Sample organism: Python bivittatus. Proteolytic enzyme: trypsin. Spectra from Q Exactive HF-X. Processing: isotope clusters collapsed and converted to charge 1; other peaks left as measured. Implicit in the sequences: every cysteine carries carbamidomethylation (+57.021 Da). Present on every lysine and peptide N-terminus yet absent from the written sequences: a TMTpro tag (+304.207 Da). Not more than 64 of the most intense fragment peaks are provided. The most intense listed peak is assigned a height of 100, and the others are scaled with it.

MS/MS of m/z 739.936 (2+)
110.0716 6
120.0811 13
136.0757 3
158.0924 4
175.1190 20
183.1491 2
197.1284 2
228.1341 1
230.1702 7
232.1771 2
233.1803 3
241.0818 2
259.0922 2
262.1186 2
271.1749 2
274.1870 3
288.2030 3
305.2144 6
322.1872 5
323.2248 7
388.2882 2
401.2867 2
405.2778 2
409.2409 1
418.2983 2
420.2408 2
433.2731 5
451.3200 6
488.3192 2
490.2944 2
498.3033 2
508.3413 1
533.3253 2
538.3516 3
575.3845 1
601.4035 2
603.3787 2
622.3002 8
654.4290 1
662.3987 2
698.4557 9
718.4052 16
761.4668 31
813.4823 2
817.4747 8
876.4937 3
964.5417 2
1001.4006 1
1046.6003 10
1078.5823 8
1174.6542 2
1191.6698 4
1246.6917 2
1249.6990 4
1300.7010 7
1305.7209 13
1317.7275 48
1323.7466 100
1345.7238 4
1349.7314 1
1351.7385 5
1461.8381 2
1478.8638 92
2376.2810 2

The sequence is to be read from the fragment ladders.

Precursor m/z = 739.936, charge = 2+, neutral mass = 1477.857 Da.

y fragments, read from the C-terminus, starting with one water and one proton (19.018):
y1 175.1190: +156.1012 = R
y2 288.2030: +113.0840 = L/I
y3 401.2867: +113.0837 = L/I
y5 662.3987: +261.1120 = a gap that could be F + N
y6 761.4668: +99.0681 = V
y7 876.4937: +115.0269 = D
y9 1046.6003: +170.1066 = a gap that could be A + V, or G + L/I
Gap between the last y ion and the whole peptide (MH+): 432.26 = Q with the terminal +304.21

From a start of one proton (1.007), the b ions read from the N-terminal end:
b1 433.2731: +432.2658 = Q with the terminal +304.21
b2 490.2944: +57.0213 = G
b3 603.3787: +113.0843 = L/I
b4 718.4052: +115.0265 = D
b5 817.4747: +99.0695 = V
b6 964.5417: +147.0670 = F
b7 1078.5823: +114.0406 = N
b8 1191.6698: +113.0875 = L/I
MH+ less water exceeds the last b ion by 269.18, corresponding to a gap that could be L/I + R

Peptide match QGLDVFNLLR; calc. mass 1477.858 Da. Caveat: nothing in these steps tells L from I.

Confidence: 0.99
Peak identities:
120.0811	immonium F
158.0924	y1-NH3
175.1190	y1
271.1749	y2-NH3
288.2030	y2
305.2144	cleaved tag
401.2867	y3
405.2778	a1
433.2731	b1
490.2944	b2
498.3033	y4-NH3
575.3845	a3
603.3787	b3
662.3987	y5
718.4052	b4
761.4668	y6
817.4747	b5
876.4937	y7
964.5417	b6
1046.6003	y9
1078.5823	b7
1191.6698	b8
1478.8638	precursor